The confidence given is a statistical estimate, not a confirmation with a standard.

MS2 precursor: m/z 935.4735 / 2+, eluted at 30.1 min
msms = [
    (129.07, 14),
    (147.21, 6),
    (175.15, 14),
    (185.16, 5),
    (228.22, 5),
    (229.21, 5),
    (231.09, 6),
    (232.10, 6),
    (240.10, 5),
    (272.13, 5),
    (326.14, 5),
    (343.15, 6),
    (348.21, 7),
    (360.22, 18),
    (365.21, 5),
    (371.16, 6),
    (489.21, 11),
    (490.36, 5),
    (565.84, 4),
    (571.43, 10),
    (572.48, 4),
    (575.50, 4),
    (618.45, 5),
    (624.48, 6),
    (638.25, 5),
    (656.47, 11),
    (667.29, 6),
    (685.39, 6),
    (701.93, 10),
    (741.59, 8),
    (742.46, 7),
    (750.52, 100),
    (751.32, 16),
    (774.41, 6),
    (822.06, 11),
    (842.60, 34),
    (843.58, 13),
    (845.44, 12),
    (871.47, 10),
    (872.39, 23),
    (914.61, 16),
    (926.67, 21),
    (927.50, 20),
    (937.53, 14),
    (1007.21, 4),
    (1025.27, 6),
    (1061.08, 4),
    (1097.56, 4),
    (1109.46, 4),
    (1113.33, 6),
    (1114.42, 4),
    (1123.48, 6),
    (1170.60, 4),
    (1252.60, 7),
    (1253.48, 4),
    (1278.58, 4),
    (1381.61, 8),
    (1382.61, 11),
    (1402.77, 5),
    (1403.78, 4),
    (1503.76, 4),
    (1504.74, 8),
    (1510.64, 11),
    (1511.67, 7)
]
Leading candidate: AAIDQQLREAGVEEQGR
Assignment confidence: 0.98
Modified residues: none
Elemental formula: C76H128N26O29
Calculated mass: 1868.9341 Da
Precursor error: -0.9 ppm
Bonds covered: 9 of 16
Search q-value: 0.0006
Ion assignments:
y13++ 750.52
p-H2O++ 926.67
y3 360.22
y1 175.15
y8 845.44
b14 1510.64
y4 489.21
b13 1381.61
y13-H2O++ 741.59
b14 iso1 1511.67
b12 1252.60
b4 371.16
y2 232.10
y7 774.41
a3 228.22
y4 iso1 490.36
y10++ 565.84
b12 iso1 1253.48

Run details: Proteins were digested with trypsin. Setup: Orbitrap Fusion, HCD. Fragment tolerance: 0.5 m/z.